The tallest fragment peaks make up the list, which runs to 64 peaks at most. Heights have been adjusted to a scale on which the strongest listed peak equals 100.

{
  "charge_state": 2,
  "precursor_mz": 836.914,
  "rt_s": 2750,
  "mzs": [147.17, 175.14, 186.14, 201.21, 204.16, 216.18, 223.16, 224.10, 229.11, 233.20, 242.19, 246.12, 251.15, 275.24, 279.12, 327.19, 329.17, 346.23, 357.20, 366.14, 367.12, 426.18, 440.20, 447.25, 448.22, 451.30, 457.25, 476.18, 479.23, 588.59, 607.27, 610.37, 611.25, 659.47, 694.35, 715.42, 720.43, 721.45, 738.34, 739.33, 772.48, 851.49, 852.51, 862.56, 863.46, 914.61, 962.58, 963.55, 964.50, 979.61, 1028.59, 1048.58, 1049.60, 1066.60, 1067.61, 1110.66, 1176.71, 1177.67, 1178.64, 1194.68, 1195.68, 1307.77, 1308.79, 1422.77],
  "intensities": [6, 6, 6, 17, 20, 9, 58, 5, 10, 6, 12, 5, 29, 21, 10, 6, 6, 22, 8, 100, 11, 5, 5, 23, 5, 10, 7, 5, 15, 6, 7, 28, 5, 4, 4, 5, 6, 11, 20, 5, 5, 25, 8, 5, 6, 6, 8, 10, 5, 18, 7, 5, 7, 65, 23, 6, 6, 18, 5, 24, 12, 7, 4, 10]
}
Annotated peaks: 147.17 is y1; 186.14 is y2-H2O; 204.16 is y2; 223.16 is a2; 233.20 is b2-H2O; 251.15 is b2; 275.24 is y3; 329.17 is y4-NH3; 346.23 is y4; 366.14 is b3; 367.12 is b3 isotope; 426.18 is y8 2+; 447.25 is y5; 448.22 is y5 isotope; 451.30 is a4; 479.23 is b4; 607.27 is b5; 610.37 is y6; 611.25 is y6 isotope; 694.35 is b6; 720.43 is y7-H2O; 721.45 is y7-NH3; 738.34 is y7; 739.33 is y7 isotope; 851.49 is y8; 852.51 is y8 isotope; 962.58 is y9-NH3; 979.61 is y9; 1048.58 is y10-H2O; 1049.60 is y10-NH3; 1066.60 is y10; 1067.61 is y10 isotope; 1176.71 is y11-H2O; 1177.67 is y11-NH3; 1178.64 is y11-NH3 isotope; 1194.68 is y11; 1195.68 is y11 isotope; 1307.77 is y12; 1308.79 is y12 isotope; 1422.77 is y13
Sequence: SYDLQSQLQYTAAGK, 99%
Formula: C73H113N19O26; Calculated monoisotopic mass: 1671.8104 Da; Backbone bonds with an ion: 13 of 14; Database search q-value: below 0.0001; Species: Homo sapiens; Precursor neutral mass: 1671.813 Da; Stretches of unproven order: S1-Y2

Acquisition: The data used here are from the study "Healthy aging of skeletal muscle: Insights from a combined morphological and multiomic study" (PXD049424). The origin of the sample is Homo sapiens. Experimental condition: material: skeletal muscle biopsy; clinical group: healthy (no neuromuscular disorder); extract: whole tissue protein lysate, tryptic digest. Digestion: trypsin. For these measurements the instrument was Orbitrap Fusion Lumos and fragmentation was done by HCD. Fragments were measured at unit resolution, so match them within 0.5 m/z.